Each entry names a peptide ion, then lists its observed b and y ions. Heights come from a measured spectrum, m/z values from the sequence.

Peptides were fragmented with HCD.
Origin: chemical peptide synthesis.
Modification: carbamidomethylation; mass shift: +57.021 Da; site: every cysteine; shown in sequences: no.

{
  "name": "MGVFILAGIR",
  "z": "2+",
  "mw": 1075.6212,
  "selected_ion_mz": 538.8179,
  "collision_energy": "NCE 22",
  "peak_list": [[175.1190, 76, "y1"], [189.0692, 332, "b2"], [288.1376, 661, "b3"], [288.2030, 42, "y2"], [321.7185, 8, "y6^2"], [345.2245, 335, "y3"], [395.2527, 54, "y7^2"], [416.2616, 446, "y4"], [435.2061, 247, "b4"], [444.7869, 112, "y8^2"], [473.2976, 20, "y9^2"], [529.3456, 852, "y5"], [548.2901, 272, "b5"], [642.4297, 579, "y6"], [661.3742, 135, "b6"], [732.4113, 110, "b7"], [789.4981, 999, "y7"], [888.5665, 100, "y8"], [902.5168, 31, "b9"], [945.5880, 260, "y9"]]
}

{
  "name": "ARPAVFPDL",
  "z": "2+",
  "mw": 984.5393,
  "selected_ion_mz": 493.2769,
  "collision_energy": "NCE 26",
  "peak_list": [[132.1019, 137, "y1"], [228.1455, 40, "b2"], [247.1288, 27, "y2"], [248.1555, 2, "b5^2"], [321.6897, 29, "b6^2"], [325.1983, 1, "b3"], [344.1816, 623, "y3"], [370.2161, 30, "b7^2"], [396.2354, 17, "b4"], [427.7296, 10, "b8^2"], [491.2500, 160, "y4"], [495.3038, 321, "b5"], [642.3722, 999, "b6"], [739.4250, 2, "b7"], [854.4519, 192, "b8"]]
}

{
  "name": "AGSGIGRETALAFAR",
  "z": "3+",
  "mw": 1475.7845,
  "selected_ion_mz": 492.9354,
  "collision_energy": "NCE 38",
  "peak_list": [[129.0659, 394, "b2"], [175.1190, 752, "y1"], [216.0979, 82, "b3"], [232.6344, 14, "y4^2"], [246.1561, 198, "y2"], [273.1194, 58, "b4"], [300.1666, 8, "b7^2"], [386.2034, 9, "b5"], [393.2245, 506, "y3"], [415.2118, 19, "b9^2"], [464.2616, 999, "y4"], [517.7907, 41, "y9^2"], [546.3015, 846, "y10^2"], [577.3456, 420, "y5"], [599.3260, 19, "b7"], [602.8435, 311, "y11^2"], [631.3542, 672, "y12^2"], [648.3828, 199, "y6"], [674.8702, 562, "y13^2"], [703.3810, 672, "y14^2"], [728.3686, 35, "b8"], [749.4304, 132, "y7"], [829.4163, 70, "b9"], [878.4730, 137, "y8"], [900.4534, 81, "b10"], [1013.5374, 42, "b11"], [1084.5746, 7, "b12"], [1231.6429, 11, "b13"]]
}

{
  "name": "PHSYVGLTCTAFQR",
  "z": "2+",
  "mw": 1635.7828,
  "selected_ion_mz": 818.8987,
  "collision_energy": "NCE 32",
  "peak_list": [[175.1190, 144, "y1"], [235.1190, 999, "b2"], [322.1510, 76, "b3"], [485.2143, 150, "b4"], [521.2831, 40, "y4"], [584.2827, 141, "b5"], [641.3042, 55, "b6"], [754.3882, 42, "b7"], [770.3723, 310, "y13^2"], [782.3614, 49, "y6"], [883.4091, 181, "y7"], [996.4931, 75, "y8"], [1053.5146, 695, "y9"], [1152.5830, 430, "y10"], [1315.6464, 315, "y11"], [1402.6783, 694, "y12"]]
}

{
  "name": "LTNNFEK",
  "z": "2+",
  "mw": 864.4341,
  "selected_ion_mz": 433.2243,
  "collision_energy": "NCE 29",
  "peak_list": [[147.1128, 200, "y1"], [215.1390, 189, "b2"], [276.1554, 91, "y2"], [376.6823, 31, "y6^2"], [423.2238, 136, "y3"], [537.2667, 130, "y4"], [651.3097, 698, "y5"], [752.3574, 999, "y6"]]
}